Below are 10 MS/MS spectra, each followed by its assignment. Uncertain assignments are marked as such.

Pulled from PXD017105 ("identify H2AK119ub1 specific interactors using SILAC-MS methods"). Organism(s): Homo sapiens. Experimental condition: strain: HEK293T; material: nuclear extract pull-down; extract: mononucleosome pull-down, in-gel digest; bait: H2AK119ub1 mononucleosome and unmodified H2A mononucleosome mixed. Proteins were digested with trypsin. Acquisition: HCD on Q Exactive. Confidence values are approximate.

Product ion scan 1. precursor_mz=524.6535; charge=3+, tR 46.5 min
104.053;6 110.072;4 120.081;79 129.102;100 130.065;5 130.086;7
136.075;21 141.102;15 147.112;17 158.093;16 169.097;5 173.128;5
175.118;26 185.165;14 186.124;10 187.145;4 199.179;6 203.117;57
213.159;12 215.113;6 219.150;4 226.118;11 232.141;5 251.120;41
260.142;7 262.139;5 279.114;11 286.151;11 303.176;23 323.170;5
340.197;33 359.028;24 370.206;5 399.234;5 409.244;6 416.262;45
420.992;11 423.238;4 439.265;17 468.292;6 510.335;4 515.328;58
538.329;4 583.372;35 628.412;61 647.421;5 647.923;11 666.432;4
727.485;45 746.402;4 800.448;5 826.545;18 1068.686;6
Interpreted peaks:
- 175.118: y1
- 232.141: y2
- 303.176: y3
- 416.262: y4
- 515.328: y5
- 628.412: y6
- 727.485: y7
- 826.545: y8
- 1068.686: y10
- 583.372: y11 2+
- 647.421: y12 2+
- 279.114: b2
- 746.402: b6
- 423.238: b7 2+
- 158.093: y1-NH3
- 215.113: y2-NH3
- 286.151: y3-NH3
- 399.234: y4-NH3
- 251.120: a2
- 185.165: int(VL-CO)
- 213.159: int(VL)
- 260.142: int(MK)
- 340.197: int(PGK[Carbamidomethyl])
- 439.265: int(PGK[Carbamidomethyl]V)
- 468.292: int(KPGK[Carbamidomethyl])
- 104.053: immonium M
- 120.081: immonium F
Proposed sequence: FMKPGK[Carbamidomethyl]VVLVLAGR (70%)
Measured neutral mass: 1570.939 Da

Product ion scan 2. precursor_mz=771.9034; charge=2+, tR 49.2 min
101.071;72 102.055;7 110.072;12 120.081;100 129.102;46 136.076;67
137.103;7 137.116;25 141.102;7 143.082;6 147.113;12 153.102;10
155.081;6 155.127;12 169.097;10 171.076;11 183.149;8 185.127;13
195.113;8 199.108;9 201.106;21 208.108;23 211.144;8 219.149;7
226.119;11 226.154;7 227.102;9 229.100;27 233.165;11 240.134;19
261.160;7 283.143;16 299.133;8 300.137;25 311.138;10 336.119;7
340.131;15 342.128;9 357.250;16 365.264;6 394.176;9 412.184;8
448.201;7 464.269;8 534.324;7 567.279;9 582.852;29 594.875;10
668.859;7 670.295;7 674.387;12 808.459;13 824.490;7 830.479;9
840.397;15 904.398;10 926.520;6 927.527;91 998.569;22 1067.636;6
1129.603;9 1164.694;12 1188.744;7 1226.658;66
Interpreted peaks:
- 185.127: y1
- 674.387: y5
- 830.479: y7
- 927.527: y8
- 464.269: y8 2+
- 998.569: y9
- 1129.603: y10
- 1226.658: y11
- 668.859: y12-H2O 2+
- 171.076: b2-H2O
- 299.133: b3-H2O
- 226.119: int(APG)
- 300.137: int(PMA)
- 101.071: immonium Q
- 120.081: immonium F
Proposed sequence: TSQPMAPGVFLTQR[Label:13C(6)15N(4)] (99%)
Mods: a heavy SILAC label on R14
Elemental formula: C61[13C]6H109N15[15N]4O20S
Calculated monoisotopic mass: 1541.7900 Da
Mass error: +1.5 ppm
Measured neutral mass: 1541.792 Da

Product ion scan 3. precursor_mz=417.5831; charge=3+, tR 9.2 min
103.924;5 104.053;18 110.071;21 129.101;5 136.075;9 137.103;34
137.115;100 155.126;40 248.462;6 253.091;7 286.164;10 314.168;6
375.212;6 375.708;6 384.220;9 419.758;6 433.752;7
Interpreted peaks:
- 155.126: y1
- 286.164: y2
- 137.115: b2 2+
- 384.220: b6 2+
- 433.752: b7 2+
- 375.212: b6-H2O 2+
- 375.708: b6-NH3 2+
- 253.091: int(HD)
- 314.168: int(DVV)
- 104.053: immonium M
- 110.071: immonium H
Proposed sequence: K[Label:13C(6)15N(2)]K[Label:13C(6)15N(2)]IEHDVVMK[Label:13C(6)15N(2)] (99%)
Mods: a heavy SILAC label on K1, a heavy SILAC label on K2 and a heavy SILAC label on K10
Elemental formula: C36[13C]18H95N9[15N]6O15S
Calculated monoisotopic mass: 1249.7279 Da
Mass error: -0.3 ppm
Measured neutral mass: 1249.727 Da

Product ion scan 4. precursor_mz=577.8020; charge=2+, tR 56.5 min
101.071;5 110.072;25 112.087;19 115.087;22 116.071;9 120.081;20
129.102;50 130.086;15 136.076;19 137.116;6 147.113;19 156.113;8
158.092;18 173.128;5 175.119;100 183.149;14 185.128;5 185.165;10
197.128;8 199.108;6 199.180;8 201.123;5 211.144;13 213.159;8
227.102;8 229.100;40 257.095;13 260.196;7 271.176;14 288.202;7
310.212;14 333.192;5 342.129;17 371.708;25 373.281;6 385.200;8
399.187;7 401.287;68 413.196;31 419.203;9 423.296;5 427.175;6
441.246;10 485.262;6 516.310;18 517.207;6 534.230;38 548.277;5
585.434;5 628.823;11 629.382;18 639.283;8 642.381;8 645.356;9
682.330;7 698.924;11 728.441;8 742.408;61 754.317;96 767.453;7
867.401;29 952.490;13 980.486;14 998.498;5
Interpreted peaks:
- 175.119: y1
- 288.202: y2
- 401.287: y3
- 516.310: y4
- 645.356: y5
- 742.408: y6
- 371.708: y6 2+
- 257.095: b2
- 413.196: b3
- 754.317: b6
- 867.401: b7
- 980.486: b8
- 158.092: y1-NH3
- 271.176: y2-NH3
- 441.246: y7-NH3 2+
- 229.100: a2
- 385.200: a3
- 952.490: a8
- 199.108: int(PE-CO)
- 227.102: int(PE)
- 342.129: int(PED)
- 112.087: immonium R-NH3
Proposed sequence: C[Pyro-carbamidomethyl]LRPEDILR (75%)
Measured neutral mass: 1153.589 Da

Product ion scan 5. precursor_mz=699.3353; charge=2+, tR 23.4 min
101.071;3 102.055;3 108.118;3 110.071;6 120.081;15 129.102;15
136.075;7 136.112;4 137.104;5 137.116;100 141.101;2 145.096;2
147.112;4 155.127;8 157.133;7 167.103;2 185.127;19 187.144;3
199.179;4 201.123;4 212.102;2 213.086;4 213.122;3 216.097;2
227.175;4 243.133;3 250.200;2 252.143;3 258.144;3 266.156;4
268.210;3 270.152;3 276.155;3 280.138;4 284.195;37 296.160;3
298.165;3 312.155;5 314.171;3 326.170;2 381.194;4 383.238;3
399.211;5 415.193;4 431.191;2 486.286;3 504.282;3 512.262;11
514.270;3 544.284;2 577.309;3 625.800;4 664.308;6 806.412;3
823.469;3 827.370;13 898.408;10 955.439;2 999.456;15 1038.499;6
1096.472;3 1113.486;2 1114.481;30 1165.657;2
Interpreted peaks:
- 185.127: y1
- 504.282: y4
- 664.308: y5
- 827.370: y6
- 898.408: y7
- 999.456: y8
- 1114.481: y9
- 625.800: y10 2+
- 399.211: b3
- 1096.472: y9-H2O
- 120.081: immonium F
- 136.075: immonium Y
Proposed sequence: FK[Label:13C(6)15N(2)]DTAYC[Carbamidomethyl]ATFR[Label:13C(6)15N(4)] (99%)
Mods: a heavy SILAC label on K2, carbamidomethylation on C7 and a heavy SILAC label on R11
Elemental formula: C50[13C]12H90N10[15N]6O18S
Calculated monoisotopic mass: 1396.6564 Da
Mass error: -0.3 ppm
Measured neutral mass: 1396.656 Da

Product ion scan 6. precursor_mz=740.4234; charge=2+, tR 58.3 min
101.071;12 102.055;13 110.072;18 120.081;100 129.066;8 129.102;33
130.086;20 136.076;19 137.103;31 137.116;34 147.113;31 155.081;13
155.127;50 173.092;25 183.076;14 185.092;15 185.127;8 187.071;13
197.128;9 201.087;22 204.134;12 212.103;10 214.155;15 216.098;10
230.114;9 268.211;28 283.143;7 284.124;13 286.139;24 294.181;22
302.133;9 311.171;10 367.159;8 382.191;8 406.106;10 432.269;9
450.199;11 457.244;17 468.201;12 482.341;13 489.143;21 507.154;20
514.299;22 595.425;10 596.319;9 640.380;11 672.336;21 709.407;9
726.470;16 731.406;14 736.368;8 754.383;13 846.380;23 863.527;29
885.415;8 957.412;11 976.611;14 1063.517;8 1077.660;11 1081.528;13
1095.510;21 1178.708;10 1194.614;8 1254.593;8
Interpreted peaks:
- 155.127: y1
- 268.211: y2
- 482.341: y4
- 595.425: y5
- 726.470: y6
- 863.527: y7
- 432.269: y7 2+
- 976.611: y8
- 1077.660: y9
- 1178.708: y10
- 640.380: y11 2+
- 201.087: b2
- 302.133: b3
- 885.415: b8
- 137.116: y1-H2O
- 183.076: b2-H2O
- 284.124: b3-H2O
- 736.368: b7-H2O
- 1081.528: b10-H2O
- 1194.614: b11-H2O
- 102.055: a1
- 173.092: a2
- 382.191: int(LHM)
- 110.072: immonium H
Proposed sequence: EATTTLHMLTLLK[Label:13C(6)15N(2)] (99%)
Mods: a heavy SILAC label on K13
Elemental formula: C59[13C]6H114N14[15N]2O20S
Calculated monoisotopic mass: 1478.8258 Da
Mass error: +4.4 ppm
Measured neutral mass: 1478.832 Da

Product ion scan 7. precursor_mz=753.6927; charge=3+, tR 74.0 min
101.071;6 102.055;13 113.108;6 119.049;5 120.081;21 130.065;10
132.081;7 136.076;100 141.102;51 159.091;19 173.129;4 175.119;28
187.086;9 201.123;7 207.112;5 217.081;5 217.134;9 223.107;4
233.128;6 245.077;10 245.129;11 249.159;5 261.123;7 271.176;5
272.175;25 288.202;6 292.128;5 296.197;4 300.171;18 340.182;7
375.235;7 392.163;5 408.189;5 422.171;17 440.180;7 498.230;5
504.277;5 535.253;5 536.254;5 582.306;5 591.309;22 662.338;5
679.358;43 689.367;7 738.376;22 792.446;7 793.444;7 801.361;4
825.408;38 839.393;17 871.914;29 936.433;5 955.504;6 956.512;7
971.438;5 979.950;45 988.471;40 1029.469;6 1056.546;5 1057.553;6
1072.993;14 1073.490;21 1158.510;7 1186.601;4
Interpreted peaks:
- 175.119: y1
- 288.202: y2
- 375.235: y3
- 504.277: y4
- 591.309: y5
- 738.376: y6
- 825.408: y7
- 988.471: y8
- 1073.490: y19 2+
- 201.123: b2
- 801.361: b8
- 1029.469: b10
- 1158.510: b11
- 271.176: y2-NH3
- 971.438: y8-NH3
- 296.197: b3-H2O
- 173.129: a2
- 217.081: int(SE)
- 245.077: int(ED)
- 102.055: immonium E
- 120.081: immonium F
- 136.076: immonium Y
Proposed sequence: ISLEGEDGLDEIYSFSESLR (99%)
Mods: none
Elemental formula: C98H151N23O38
Calculated monoisotopic mass: 2258.0590 Da
Mass error: -1.2 ppm
Measured neutral mass: 2258.056 Da
Peptide ends: one end was not made by the enzyme

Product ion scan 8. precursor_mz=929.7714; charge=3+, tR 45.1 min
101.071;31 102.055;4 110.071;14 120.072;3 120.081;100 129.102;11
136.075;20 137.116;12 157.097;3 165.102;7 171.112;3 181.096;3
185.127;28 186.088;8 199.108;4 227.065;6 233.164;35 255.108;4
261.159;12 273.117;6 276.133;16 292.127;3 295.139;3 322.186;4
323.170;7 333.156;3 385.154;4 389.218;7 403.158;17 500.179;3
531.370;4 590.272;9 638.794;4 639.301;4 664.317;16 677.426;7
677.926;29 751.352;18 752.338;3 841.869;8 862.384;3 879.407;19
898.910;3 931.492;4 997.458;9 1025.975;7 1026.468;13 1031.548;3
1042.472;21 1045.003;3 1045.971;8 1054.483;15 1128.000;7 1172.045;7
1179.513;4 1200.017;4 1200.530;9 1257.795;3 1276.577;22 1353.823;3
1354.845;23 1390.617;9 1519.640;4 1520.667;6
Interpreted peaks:
- 185.127: y1
- 322.186: y2
- 664.317: y5
- 751.352: y6
- 879.407: y7
- 1042.472: y8
- 1179.513: y9
- 590.272: y9 2+
- 1276.577: y10
- 638.794: y10 2+
- 1390.617: y11
- 841.869: y13 2+
- 997.458: y16 2+
- 1025.975: y17 2+
- 1054.483: y18 2+
- 1128.000: y19 2+
- 261.159: b2
- 389.218: b3
- 862.384: y7-NH3
- 1045.971: y18-NH3 2+
- 233.164: a2
- 171.112: int(PT-CO)
- 181.096: int(PT-H2O)
- 186.088: int(QG)
- 199.108: int(PT)
- 255.108: int(QGS-H2O)
- 273.117: int(QGS)
- 276.133: int(FQ)
- 292.127: int(YQ)
- 333.156: int(FQG)
- 101.071: immonium Q
- 102.055: immonium E
- 110.071: immonium H
- 120.081: immonium F
- 136.075: immonium Y
- 639.301: y10 2+ isotope
- 1026.468: y17 2+ isotope
Proposed sequence: IFQGSFGGPTLYENPHYQSPNMHR[Label:13C(6)15N(4)] (99%)
Mods: a heavy SILAC label on R24
Elemental formula: C119[13C]6H177N31[15N]4O36S
Calculated monoisotopic mass: 2786.2899 Da
Mass error: +0.9 ppm
Measured neutral mass: 2786.292 Da

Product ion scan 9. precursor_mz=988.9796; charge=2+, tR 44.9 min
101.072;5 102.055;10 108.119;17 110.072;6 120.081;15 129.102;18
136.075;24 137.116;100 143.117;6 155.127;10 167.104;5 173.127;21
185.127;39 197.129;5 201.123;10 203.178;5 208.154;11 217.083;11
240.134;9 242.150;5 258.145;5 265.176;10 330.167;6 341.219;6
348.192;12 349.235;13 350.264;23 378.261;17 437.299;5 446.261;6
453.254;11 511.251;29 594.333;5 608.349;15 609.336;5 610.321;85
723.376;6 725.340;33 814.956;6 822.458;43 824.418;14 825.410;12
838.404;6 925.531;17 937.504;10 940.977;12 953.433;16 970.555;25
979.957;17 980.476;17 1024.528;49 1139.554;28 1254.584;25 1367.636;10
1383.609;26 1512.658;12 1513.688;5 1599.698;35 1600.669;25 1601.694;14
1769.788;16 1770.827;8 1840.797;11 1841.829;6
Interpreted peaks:
- 185.127: y1
- 348.192: y2
- 511.251: y3
- 610.321: y4
- 725.340: y5
- 824.418: y6
- 937.504: y7
- 1024.528: y8
- 1139.554: y9
- 1254.584: y10
- 1383.609: y11
- 1512.658: y12
- 1599.698: y13
- 1769.788: y15
- 208.154: b2
- 265.176: b3
- 378.261: b4
- 594.333: b6
- 723.376: b7
- 838.404: b8
- 953.433: b9
- 1367.636: b13
- 350.264: a4
- 980.476: precursor-NH3 2+
- 173.127: int(LS-CO)
- 201.123: int(LS)
- 217.083: int(SE)
- 240.134: int(GLS-H2O)
- 242.150: int(AGL)
- 258.145: int(GLS)
- 330.167: int(LSE)
- 102.055: immonium E
- 136.075: immonium Y
Proposed sequence: K[Label:13C(6)15N(2)]AGLSEEDDSLVDVYYR[Label:13C(6)15N(4)] (99%)
Mods: a heavy SILAC label on K1 and a heavy SILAC label on R17
Elemental formula: C73[13C]12H131N15[15N]6O32
Calculated monoisotopic mass: 1975.9494 Da
Mass error: -2.4 ppm
Measured neutral mass: 1975.945 Da

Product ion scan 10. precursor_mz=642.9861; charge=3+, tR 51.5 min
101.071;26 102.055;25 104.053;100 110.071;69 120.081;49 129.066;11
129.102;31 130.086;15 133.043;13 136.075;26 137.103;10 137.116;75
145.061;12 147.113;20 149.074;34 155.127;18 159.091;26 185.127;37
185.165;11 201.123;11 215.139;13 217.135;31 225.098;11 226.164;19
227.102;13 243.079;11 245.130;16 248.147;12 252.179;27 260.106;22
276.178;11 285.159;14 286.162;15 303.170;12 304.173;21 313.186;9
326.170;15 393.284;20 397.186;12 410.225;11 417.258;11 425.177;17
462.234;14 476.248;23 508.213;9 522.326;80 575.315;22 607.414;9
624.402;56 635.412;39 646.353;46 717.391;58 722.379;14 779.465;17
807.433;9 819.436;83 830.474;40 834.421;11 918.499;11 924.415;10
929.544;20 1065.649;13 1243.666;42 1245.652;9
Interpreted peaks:
- 185.127: y1
- 462.234: y3
- 575.315: y4
- 722.379: y5
- 819.436: y6
- 410.225: y6 2+
- 918.499: y7
- 1243.666: y10
- 834.421: y14 2+
- 260.106: b2
- 243.079: b2-NH3
- 326.170: int(PEV)
- 425.177: int(TADH)
- 101.071: immonium Q
- 102.055: immonium E
- 104.053: immonium M
- 110.071: immonium H
- 120.081: immonium F
- 136.075: immonium Y
Proposed sequence: MQTADHPEVVPFLYNR[Label:13C(6)15N(4)] (99%)
Mods: a heavy SILAC label on R16
Elemental formula: C80[13C]6H129N19[15N]4O25S
Calculated monoisotopic mass: 1925.9333 Da
Mass error: +1.6 ppm
Measured neutral mass: 1925.936 Da